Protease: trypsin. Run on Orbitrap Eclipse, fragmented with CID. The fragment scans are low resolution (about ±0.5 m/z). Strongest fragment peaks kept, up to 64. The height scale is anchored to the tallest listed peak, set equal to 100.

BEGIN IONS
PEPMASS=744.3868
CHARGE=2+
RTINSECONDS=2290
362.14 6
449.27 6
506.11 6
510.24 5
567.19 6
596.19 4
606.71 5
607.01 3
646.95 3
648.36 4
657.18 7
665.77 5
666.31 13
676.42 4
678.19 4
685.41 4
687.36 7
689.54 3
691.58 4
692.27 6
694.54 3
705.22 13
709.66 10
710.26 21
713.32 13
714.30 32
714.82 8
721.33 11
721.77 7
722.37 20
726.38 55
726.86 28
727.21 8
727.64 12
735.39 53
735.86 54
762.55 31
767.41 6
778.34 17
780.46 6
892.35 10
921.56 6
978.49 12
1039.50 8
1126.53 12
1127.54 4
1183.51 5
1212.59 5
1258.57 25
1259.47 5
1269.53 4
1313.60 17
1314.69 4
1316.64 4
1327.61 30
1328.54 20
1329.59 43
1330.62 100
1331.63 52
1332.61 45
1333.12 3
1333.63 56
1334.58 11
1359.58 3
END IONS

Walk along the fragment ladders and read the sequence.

The precursor is at m/z 744.3868, its charge is 2+, and its neutral mass is 1486.759 Da.

From the C-terminus, the y series, with water plus one proton (19.018) as its origin:
y(n) 510.24: +491.22 = residues not identified by this step
y(n) 567.19: +56.95 = G
y(n) 721.33: +154.14 = a gap that fits G + P (order open)
y(n) 778.34: +57.01 = G
y(n) 892.35: +114.01 = N
y(n) 1039.50: +147.15 = F
y(n) 1126.53: +87.03 = S
Last y ion to whole peptide (MH+): 361.24 = G with the terminal +304.21

Series: b; read from: N-terminus; start: a proton (1.007):
b1 362.14: +361.13 = G with the terminal +304.21
b2 449.27: +87.13 = S
b3 596.19: +146.92 = F
b4 710.26: +114.07 = N
b5 767.41: +57.15 = G
b7 921.56: +154.15 = a gap that fits G + P (order open)
b8 978.49: +56.93 = G
b10 1212.59: +234.10 = a gap that fits A + Y, or F + S, or H + P, or M(+15.99) + S (order open)
b11 1313.60: +101.01 = T
From the end of the b ladder to the whole peptide (MH+, less water): 156.16 = R

That gives (+304.21)-GSFNG[gap 154.15]G[gap 234.10]TR; these steps do not settle the rest.

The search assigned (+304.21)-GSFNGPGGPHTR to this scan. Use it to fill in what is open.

154.15 Da is PG, whose residues add up to 154.074.
234.10 Da is PH, whose residues add up to 234.112.
The whole peptide comes to 1486.760 Da, against 1486.759 measured.

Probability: 99%
Ion assignments: 510.24 [y4], 567.19 [y5], 721.33 [y7], 778.34 [y8], 892.35 [y9], 1039.50 [y10], 1126.53 [y11], 362.14 [b1], 449.27 [b2], 596.19 [b3], 710.26 [b4], 767.41 [b5], 921.56 [b7], 978.49 [b8], 1212.59 [b10], 1313.60 [b11], 692.27 [b4-H2O], 735.39 [parent-H2O++], 1127.54 [y11 iso1], 1314.69 [b11 iso1]